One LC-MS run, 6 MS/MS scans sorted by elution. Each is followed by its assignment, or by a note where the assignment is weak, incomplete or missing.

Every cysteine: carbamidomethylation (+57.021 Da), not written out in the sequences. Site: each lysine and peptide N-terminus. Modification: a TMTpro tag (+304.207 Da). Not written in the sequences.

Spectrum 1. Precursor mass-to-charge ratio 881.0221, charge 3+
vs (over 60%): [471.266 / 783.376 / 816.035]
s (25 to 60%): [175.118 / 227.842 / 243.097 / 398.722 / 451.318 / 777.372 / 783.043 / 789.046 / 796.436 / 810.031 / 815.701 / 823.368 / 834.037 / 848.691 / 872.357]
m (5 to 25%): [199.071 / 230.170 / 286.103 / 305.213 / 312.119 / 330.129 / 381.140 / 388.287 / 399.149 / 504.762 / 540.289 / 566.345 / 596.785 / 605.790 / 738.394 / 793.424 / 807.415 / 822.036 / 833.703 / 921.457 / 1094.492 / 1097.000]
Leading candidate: REHS[Phospho]PDSDAY[Phospho]NS[Phospho]GDDK, high; else REHS[Phospho]PDS[Phospho]DAYNS[Phospho]GDDK, very low
These differ only in where the modification sits.
Cleavages seen: 3 of 15; Order not shown by the fragments: R1-S12, G13-D14
Labelled peaks, taking the likeliest candidate: 451.32 (y1 +K) | 566.35 (y2 +D) | 738.39 (y4 +GD) | 807.42 (y5-H3PO4) | 921.46 (y6-H3PO4) | 796.44 (b4-H3PO4) | 398.72 (b4-H3PO4++) | 504.76 (b6-H3PO4++) | 605.79 (b8-H3PO4++) | 305.21 (whole tag)

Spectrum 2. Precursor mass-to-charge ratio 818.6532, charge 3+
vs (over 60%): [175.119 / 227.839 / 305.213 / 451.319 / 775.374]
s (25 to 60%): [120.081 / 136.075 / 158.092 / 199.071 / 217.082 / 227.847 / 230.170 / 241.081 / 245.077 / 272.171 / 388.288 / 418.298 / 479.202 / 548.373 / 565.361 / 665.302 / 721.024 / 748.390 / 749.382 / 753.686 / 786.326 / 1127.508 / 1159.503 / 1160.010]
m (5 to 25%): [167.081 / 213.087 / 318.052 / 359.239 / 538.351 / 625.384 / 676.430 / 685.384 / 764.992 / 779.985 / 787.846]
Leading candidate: LM[Oxidation]S[Phospho]DVEEN[Deamidated]S[Phospho]SSESVCSGR, low
Labelled peaks: 175.12 (y1 +R) | 479.20 (y4 +CSG) | 665.30 (y6 +SV) | 418.30 (b1 +L) | 158.09 (y1-NH3) | 749.38 (b4-H3PO4) | 305.21 (whole tag)

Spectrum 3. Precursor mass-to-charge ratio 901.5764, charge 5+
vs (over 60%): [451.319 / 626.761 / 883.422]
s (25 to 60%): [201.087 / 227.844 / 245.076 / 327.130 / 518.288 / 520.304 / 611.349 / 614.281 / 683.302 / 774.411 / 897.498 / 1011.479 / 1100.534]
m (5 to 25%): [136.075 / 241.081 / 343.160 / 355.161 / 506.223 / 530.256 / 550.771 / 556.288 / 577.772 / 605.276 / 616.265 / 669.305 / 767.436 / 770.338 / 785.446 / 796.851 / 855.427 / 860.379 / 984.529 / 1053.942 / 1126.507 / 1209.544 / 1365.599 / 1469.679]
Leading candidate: GSAPHS[Phospho]ESDLPEQEEEILGS[Phospho]DDDEQEDPNDYCK picked at isotope +1, low; else GSAPHSES[Phospho]DLPEQEEEILGS[Phospho]DDDEQEDPNDYCK picked at isotope +1, very low
These differ only in where the modification sits.
Labelled peaks, taking the likeliest candidate: 451.32 (y1 +K) | 611.35 (y2 +C) | 774.41 (y3 +Y) | 1100.53 (y6 +PND) | 550.77 (y6++) | 520.30 (b3 +GSA) | 626.76 (b9++) | 1365.60 (b10 +L) | 683.30 (b10++) | 860.38 (b13++ +PEQ) | 1053.94 (b16++ +EEE) | 577.77 (b9-H3PO4++) | 327.13 (internal DPN) | 355.16 (internal PEQ) | 136.08 (immonium Y)

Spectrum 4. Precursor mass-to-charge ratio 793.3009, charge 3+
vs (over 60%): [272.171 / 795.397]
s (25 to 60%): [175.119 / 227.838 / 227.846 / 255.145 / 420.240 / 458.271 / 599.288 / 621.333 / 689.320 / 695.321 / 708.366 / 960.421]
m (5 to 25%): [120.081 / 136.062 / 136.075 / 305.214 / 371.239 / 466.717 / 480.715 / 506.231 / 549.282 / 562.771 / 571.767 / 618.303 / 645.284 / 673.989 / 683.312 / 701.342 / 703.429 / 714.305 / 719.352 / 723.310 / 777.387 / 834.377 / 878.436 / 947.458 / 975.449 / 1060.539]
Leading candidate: DES[Phospho]TDS[Phospho]GLS[Phospho]M[Oxidation]SSYSVPR, moderate; else DEST[Phospho]DS[Phospho]GLS[Phospho]M[Oxidation]SSYSVPR, very low
These differ only in where the modification sits.
Labelled peaks, taking the likeliest candidate: 175.12 (y1 +R) | 272.17 (y2 +P) | 371.24 (y3 +V) | 458.27 (y4 +S) | 621.33 (y5 +Y) | 708.37 (y6 +S) | 795.40 (y7 +S) | 420.24 (b1 +D) | 549.28 (b2 +E) | 255.15 (y2-NH3) | 777.39 (y7-H2O) | 878.44 (y8-CH4SO) | 506.23 (y9-H3PO4++) | 562.77 (y10-H3PO4++) | 618.30 (b3-H3PO4) | 719.35 (b4-H3PO4) | 834.38 (b5-H3PO4) | 136.08 (immonium Y) | 305.21 (whole tag)

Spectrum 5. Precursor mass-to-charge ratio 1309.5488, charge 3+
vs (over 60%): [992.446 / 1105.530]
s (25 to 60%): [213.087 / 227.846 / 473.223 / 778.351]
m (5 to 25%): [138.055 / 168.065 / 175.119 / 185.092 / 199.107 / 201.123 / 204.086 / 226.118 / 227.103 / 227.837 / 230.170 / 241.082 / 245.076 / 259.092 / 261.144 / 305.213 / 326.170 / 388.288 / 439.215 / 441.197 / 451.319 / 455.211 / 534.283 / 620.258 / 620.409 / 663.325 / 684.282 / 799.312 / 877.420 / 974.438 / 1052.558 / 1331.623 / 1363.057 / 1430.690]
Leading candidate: GGDEDVDLPEVDGADDDSQDS[Phospho]DDEKM[Oxidation]PDLE, low; else GGDEDVDLPEVDGADDDS[Phospho]QDSDDEKM[Oxidation]PDLE, low
These differ only in where the modification sits.
Labelled peaks, taking the likeliest candidate: 261.14 (y2 +LE) | 473.22 (y4 +PD) | 620.26 (y5 +M[Oxidation]) | 1052.56 (y6 +K) | 534.28 (b3 +GGD) | 663.33 (b4 +E) | 778.35 (b5 +D) | 877.42 (b6 +V) | 992.45 (b7 +D) | 1105.53 (b8 +L) | 1331.62 (b10 +PE) | 1430.69 (b11 +V) | 455.21 (y4-H2O) | 974.44 (b7-H2O) | 185.09 (internal PD-CO) | 199.11 (internal PE-CO) | 213.09 (internal PD) | 227.10 (internal PE) | 245.08 (internal DE) | 326.17 (internal DLP) | 441.20 (internal PEVD) | 305.21 (whole tag)

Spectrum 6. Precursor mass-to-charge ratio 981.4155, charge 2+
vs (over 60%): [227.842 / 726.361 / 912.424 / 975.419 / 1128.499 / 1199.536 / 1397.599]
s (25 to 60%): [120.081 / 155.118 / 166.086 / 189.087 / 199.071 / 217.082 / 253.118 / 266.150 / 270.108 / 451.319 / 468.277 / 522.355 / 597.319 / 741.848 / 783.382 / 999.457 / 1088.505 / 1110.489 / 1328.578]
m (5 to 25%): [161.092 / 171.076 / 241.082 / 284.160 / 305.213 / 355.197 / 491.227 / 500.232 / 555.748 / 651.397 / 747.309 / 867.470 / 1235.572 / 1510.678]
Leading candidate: YEEGESEAES[Phospho]ITSF, high; else YEEGESEAESIT[Phospho]SF, very low
These differ only in where the modification sits.
Cleavages seen: 11 of 13; Order not shown by the fragments: S10-T12
Labelled peaks, taking the likeliest candidate: 166.09 (y1 +F) | 253.12 (y2 +S) | 468.28 (b1 +Y) | 597.32 (b2 +E) | 726.36 (b3 +E) | 783.38 (b4 +G) | 912.42 (b5 +E) | 999.46 (b6 +S) | 1128.50 (b7 +E) | 1199.54 (b8 +A) | 1328.58 (b9 +E) | 1110.49 (b7-H2O) | 1397.60 (b10-H3PO4) | 1510.68 (b11-H3PO4) | 161.09 (internal TS-CO) | 171.08 (internal TS-H2O) | 189.09 (internal TS) | 199.07 (internal ES-H2O) | 217.08 (internal ES) | 120.08 (immonium F) | 305.21 (whole tag)

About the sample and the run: Organism: Homo sapiens. The study identifies TBK1 phosphorylation targets linked to ALS/FTD by comparing isogenic induced pluripotent stem cell lines with different TBK1 genotypes, both as proliferating stem cells and as induced excitatory neurons. Samples were multiplexed with TMTpro 18-plex labels and analysed by phosphoproteomics normalised to protein abundance. Sample conditions: method: TMTpro 18-plex, Orbitrap HCD MS2. Proteolysis was carried out with trypsin. Fragmented using HCD.